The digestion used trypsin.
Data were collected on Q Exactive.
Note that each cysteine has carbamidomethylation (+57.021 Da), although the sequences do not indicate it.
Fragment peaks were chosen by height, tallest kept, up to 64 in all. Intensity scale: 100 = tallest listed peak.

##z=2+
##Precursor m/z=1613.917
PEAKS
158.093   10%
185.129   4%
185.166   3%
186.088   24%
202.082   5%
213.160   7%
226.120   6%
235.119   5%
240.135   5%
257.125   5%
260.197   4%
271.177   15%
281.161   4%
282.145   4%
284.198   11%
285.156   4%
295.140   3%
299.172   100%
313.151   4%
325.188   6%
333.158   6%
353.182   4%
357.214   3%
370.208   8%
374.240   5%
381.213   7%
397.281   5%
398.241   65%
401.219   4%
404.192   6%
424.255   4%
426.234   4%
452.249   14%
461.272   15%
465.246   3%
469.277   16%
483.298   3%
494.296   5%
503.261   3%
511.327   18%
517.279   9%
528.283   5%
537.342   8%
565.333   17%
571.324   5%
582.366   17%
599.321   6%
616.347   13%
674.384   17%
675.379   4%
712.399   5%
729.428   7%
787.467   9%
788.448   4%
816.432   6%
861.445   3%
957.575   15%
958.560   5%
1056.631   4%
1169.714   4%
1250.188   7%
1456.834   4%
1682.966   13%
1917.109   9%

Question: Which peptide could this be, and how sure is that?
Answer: NAIVIAFPGASLGVPHPETSVLVGLLGGVSNIK, 0.99

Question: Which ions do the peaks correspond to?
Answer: b3 (299.172), b4 (398.241), b2 (186.088), b5 (511.327), b6-17 (565.333), y7 (674.384), b6 (582.366), a3 (271.177), y10 (957.575), y4 (461.272), y17 (1682.966), int. AIV (284.198), a2 (158.093), y19 (1917.109), y8 (787.467), int. IV (213.160), b7 (729.428), b4-17 (381.213), int. PGA (226.120), int. PH (235.119), b7-17 (712.399), b5-17 (494.296), y3 (374.240), int. AIVI (397.281), int. SN (202.082), int. AI (185.129), y2 (260.197), int. PGAS (313.151), b3-17 (282.145), y12 (1169.714), y11 (1056.631), b3-18 (281.161), int. PGASL (426.234), int. IV-28 (185.166), y3-17 (357.214)

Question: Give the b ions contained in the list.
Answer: b2, b3, b4, b5, b6 and b7.

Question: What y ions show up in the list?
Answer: y2, y3, y4, y7, y8, y10, y11, y12, y17 and y19.

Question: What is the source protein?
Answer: Cytochrome b-c1 complex subunit 2, mitochondrial (ucr-1, O60044), residues 268 to 300.